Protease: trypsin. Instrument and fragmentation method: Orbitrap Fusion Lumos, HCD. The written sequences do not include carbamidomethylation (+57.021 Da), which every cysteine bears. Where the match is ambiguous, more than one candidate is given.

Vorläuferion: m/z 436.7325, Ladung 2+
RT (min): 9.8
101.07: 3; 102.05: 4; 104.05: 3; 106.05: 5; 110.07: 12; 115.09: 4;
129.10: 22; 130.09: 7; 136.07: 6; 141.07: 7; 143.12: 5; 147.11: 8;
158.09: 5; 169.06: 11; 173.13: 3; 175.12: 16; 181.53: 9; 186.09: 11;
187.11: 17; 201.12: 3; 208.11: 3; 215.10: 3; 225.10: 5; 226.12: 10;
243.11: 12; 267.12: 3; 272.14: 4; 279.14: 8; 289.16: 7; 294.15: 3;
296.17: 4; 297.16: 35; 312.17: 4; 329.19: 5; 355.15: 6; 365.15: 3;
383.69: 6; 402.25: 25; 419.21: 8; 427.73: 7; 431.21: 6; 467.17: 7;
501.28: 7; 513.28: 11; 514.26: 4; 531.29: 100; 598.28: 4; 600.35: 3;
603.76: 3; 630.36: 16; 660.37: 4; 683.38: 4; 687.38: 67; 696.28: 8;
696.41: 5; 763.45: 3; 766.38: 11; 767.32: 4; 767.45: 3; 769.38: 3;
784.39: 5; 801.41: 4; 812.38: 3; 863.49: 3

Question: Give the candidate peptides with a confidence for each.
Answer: ANGVEINR (prob. 99%)

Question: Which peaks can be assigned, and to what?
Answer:
175.12 → y1
289.16 → y2
402.25 → y3
531.29 → y4
630.36 → y5
687.38 → y6
801.41 → y7
186.09 → b2
243.11 → b3
272.14 → y2-NH3
513.28 → y4-H2O
514.26 → y4-NH3
784.39 → y7-NH3
169.06 → b2-NH3
225.10 → b3-H2O
158.09 → a2
427.73 → prec-H2O(2+)
102.05 → imm(E)

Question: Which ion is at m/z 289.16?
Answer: For m/z 289.16, the assignment is y2: the last 2 residues (NR), charge 1+.